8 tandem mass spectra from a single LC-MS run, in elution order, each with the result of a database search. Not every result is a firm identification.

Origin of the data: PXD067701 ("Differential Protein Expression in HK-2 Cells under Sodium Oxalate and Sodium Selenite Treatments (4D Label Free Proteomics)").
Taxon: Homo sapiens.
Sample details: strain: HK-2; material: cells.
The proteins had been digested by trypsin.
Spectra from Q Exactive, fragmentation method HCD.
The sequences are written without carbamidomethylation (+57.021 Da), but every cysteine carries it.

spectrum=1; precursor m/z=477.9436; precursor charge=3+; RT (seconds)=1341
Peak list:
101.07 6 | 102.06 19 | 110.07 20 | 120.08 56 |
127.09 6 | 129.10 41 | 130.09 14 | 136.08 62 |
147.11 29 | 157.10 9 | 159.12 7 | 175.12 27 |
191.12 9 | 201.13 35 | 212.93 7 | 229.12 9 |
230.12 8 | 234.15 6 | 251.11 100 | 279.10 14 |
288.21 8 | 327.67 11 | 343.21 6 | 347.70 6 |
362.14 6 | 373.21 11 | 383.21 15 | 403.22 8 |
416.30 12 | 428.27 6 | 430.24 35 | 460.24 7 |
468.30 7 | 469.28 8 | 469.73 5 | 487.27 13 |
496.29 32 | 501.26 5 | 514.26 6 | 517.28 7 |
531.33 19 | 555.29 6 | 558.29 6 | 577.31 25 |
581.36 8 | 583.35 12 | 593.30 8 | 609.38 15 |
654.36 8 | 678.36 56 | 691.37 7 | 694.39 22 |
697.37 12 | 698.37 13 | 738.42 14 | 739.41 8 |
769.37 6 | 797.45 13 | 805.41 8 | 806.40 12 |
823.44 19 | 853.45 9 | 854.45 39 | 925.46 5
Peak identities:
y1: 175.12
y2: 288.21
y3: 416.30
y4: 531.33
y5: 694.39
y5(2+): 347.70
y6: 823.44
b3: 383.21
b4: 496.29
b5: 609.38
b6: 738.42
y6-NH3: 806.40
y6-H2O(2+): 403.22
a4: 468.30
immonium E: 102.06
immonium Y: 136.08
Best match: RPELIEYDKLR - confident, 99%
Elemental formula: C64H106N18O19; Calculated mass: 1430.7882 Da; Bond coverage: 8 of 10; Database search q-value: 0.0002; Neutral mass: 1430.809 Da

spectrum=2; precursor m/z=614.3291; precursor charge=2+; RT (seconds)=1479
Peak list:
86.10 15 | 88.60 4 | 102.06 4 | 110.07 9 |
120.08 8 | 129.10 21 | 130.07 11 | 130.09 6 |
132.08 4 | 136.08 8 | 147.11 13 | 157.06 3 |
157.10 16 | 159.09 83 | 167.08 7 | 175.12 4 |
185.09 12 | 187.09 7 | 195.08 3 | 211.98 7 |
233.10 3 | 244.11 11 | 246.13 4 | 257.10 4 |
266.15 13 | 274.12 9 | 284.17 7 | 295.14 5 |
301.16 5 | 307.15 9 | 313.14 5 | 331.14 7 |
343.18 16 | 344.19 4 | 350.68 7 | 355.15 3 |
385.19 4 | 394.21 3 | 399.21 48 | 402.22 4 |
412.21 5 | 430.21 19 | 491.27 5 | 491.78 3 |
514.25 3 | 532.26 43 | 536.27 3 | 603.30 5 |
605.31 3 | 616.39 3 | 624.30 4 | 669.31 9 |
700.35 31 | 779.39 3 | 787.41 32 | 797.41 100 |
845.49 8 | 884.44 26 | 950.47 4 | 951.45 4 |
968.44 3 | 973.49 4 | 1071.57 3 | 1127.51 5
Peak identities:
y1: 147.11
y4: 491.27
y8: 845.49
y9(2+): 491.78
b7: 624.30
b10: 968.44
y1-H2O: 129.10
y1-NH3: 130.09
b11-H2O(2+): 532.26
precursor-H2O(2+): 605.31
immonium L/I: 86.10
immonium H: 110.07
Best match: MGGHGALICALK - likely, 75%
Neutral mass: 1226.644 Da

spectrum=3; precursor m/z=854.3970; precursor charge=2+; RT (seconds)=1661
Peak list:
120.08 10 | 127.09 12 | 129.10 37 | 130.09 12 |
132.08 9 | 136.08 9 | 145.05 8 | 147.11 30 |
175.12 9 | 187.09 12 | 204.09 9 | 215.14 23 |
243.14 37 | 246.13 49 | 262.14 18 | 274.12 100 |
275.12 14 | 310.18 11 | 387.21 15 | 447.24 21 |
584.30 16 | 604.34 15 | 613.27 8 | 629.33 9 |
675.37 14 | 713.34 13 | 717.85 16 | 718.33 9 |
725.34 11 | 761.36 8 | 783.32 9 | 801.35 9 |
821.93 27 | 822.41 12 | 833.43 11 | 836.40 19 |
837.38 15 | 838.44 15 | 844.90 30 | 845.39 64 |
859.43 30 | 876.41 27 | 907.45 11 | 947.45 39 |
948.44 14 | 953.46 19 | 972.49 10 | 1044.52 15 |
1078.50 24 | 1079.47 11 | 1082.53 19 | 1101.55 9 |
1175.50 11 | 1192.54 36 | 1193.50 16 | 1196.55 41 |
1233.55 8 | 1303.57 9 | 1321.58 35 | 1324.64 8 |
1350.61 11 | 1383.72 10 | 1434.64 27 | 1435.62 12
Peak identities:
y1: 147.11
y2: 310.18
y3: 447.24
y4: 584.30
y5: 713.34
y6: 876.41
y7: 947.45
y8: 1078.50
y9: 1192.54
y10: 1321.58
b2: 274.12
y1-H2O: 129.10
y1-NH3: 130.09
y9-NH3: 1175.50
y10-H2O: 1303.57
b5-NH3: 613.27
a2: 246.13
precursor-H2O(2+): 845.39
internal LE-CO: 215.14
internal LE: 243.14
immonium Y: 136.08
Best match: SWLENMAYEHHYK - confident, 99%
Elemental formula: C78H106N20O22S; Calculated mass: 1706.7511 Da; Bond coverage: 11 of 12; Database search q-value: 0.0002; Neutral mass: 1706.779 Da

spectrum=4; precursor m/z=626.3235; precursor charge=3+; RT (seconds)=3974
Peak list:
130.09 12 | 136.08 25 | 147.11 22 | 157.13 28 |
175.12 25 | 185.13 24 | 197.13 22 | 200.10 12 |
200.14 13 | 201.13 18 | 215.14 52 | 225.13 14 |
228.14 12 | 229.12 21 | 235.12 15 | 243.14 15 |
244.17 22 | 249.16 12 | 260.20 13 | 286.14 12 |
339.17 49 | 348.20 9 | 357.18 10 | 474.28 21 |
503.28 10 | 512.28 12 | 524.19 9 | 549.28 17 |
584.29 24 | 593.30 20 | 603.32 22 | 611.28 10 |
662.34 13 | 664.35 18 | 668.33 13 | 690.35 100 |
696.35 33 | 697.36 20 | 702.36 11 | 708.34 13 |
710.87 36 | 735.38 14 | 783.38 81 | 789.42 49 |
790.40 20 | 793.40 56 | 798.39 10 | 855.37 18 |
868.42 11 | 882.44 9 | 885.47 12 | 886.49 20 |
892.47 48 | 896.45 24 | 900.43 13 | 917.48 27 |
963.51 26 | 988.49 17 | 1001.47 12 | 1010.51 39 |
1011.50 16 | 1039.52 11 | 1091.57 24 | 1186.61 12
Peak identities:
y1: 175.12
y3(2+): 200.10
y5: 584.29
y6: 697.36
y9: 1039.52
y10: 1186.61
y11(2+): 662.34
y12(2+): 710.87
y15(2+): 882.44
b2: 229.12
y12-NH3(2+): 702.36
a2: 201.13
Best match: IDLDPHFNDILGQHSR - probable, 90%
Elemental formula: C82H125N25O26; Calculated mass: 1875.9228 Da; Bond coverage: 10 of 15; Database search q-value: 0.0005; Neutral mass: 1875.949 Da

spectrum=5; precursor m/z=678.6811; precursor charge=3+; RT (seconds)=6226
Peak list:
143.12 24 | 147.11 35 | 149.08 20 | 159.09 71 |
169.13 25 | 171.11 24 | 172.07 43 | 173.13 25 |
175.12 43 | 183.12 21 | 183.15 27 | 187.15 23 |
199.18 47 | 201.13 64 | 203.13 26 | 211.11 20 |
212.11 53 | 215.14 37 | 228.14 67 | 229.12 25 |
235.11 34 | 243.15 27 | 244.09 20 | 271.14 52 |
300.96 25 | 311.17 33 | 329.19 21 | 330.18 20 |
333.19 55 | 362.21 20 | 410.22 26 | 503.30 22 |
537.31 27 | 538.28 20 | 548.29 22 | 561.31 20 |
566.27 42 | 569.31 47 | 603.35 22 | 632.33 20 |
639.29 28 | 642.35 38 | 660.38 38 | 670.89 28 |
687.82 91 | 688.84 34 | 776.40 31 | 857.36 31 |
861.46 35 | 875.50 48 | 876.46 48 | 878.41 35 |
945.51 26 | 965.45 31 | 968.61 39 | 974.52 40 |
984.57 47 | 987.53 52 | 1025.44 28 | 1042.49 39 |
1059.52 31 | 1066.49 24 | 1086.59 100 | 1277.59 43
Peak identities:
y1: 147.11
y2: 333.19
y4: 503.30
y5: 632.33
y7: 878.41
y8: 965.45
y9: 1066.49
y11: 1277.59
y11(2+): 639.29
y12(2+): 687.82
b2: 228.14
b6: 660.38
b2-NH3: 211.11
b3-H2O: 311.17
b6-H2O: 642.35
internal TIF: 362.21
immonium W: 159.09
Best match: VQTIFAPPNTSDMEAVWK - confident, 99%
Elemental formula: C92H140N22O28S; Calculated mass: 2032.9928 Da; Bond coverage: 10 of 17; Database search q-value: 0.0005; Neutral mass: 2033.021 Da

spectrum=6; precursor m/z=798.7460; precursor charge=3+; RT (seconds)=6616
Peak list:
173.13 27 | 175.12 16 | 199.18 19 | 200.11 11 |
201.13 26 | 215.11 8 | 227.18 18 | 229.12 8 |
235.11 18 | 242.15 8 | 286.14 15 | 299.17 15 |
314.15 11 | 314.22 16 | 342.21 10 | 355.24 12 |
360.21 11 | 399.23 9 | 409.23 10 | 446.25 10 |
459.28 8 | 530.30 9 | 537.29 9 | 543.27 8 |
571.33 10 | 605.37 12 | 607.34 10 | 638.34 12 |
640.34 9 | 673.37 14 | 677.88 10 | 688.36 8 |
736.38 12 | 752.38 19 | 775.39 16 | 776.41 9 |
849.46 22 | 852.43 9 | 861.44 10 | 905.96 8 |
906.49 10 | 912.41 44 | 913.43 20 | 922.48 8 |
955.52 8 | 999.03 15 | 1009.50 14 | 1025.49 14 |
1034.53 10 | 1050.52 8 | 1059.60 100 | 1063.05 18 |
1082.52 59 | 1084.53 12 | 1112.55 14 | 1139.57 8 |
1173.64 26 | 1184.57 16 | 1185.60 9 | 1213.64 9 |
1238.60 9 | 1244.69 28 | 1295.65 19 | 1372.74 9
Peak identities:
y1: 175.12
y3: 409.23
y4: 537.29
y5: 638.34
y6: 752.38
y7: 912.41
y8: 1025.49
y9: 1082.52
y11: 1238.60
y12: 1295.65
y16(2+): 861.44
b5: 446.25
b7: 673.37
b13: 1213.64
y16-H2O(2+): 852.43
b12-NH3: 1139.57
internal GLQ: 299.17
Best match: GAFGLQVPSELGGVGLCNTQYAR - probable, 90%
Elemental formula: C104H164N30O33S; Calculated mass: 2393.1798 Da; Bond coverage: 13 of 22; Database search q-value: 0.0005; Neutral mass: 2393.216 Da

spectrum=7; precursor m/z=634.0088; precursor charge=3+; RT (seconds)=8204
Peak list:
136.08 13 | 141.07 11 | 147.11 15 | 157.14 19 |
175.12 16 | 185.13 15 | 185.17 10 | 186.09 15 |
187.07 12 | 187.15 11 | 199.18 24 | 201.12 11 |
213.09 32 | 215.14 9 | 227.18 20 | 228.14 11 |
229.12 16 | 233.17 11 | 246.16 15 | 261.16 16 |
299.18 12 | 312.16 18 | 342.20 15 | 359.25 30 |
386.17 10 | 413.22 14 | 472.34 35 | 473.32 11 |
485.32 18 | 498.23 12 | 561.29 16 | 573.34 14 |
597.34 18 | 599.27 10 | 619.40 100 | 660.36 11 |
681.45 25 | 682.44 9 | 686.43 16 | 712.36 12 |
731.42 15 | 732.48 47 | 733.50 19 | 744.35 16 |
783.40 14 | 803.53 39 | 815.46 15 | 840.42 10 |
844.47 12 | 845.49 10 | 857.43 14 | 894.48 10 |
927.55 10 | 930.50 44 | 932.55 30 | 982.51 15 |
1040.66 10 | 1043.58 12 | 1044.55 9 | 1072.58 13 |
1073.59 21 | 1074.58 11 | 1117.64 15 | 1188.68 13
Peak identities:
y1: 147.11
y5: 573.34
y6: 686.43
y7: 815.46
y8: 930.50
y9: 1043.58
b2: 228.14
b3: 299.18
b7: 744.35
b8: 857.43
b8-NH3: 840.42
Best match: LNALCDGLIDELNQALK - probable, 90%
Elemental formula: C81H138N22O28S; Calculated mass: 1898.9772 Da; Bond coverage: 9 of 16; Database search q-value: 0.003; Neutral mass: 1899.005 Da

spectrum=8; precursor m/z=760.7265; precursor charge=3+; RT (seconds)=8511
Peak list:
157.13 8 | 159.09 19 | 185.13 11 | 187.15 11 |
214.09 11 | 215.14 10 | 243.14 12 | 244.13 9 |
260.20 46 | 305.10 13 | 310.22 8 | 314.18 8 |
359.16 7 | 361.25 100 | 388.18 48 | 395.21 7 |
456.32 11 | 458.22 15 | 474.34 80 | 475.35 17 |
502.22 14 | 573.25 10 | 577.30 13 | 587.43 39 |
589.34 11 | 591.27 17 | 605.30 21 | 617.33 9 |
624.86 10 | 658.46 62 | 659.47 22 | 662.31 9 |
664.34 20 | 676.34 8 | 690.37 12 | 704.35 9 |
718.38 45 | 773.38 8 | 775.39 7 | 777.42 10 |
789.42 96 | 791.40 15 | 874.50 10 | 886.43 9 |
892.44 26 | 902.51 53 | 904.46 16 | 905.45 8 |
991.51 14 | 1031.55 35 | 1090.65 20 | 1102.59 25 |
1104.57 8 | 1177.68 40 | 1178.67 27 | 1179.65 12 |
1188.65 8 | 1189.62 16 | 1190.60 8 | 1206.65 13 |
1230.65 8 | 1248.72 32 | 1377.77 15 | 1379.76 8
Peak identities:
y6: 577.30
y7: 664.34
y8: 777.42
y9: 892.44
y10: 991.51
y13(2+): 704.35
y15(2+): 775.39
immonium W: 159.09
Best match: GIFWLNAAETWVDISSNTAGK - probable, 85%
Elemental formula: C104H154N26O32; Calculated mass: 2279.1222 Da; Bond coverage: 7 of 20; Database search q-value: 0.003; Neutral mass: 2279.158 Da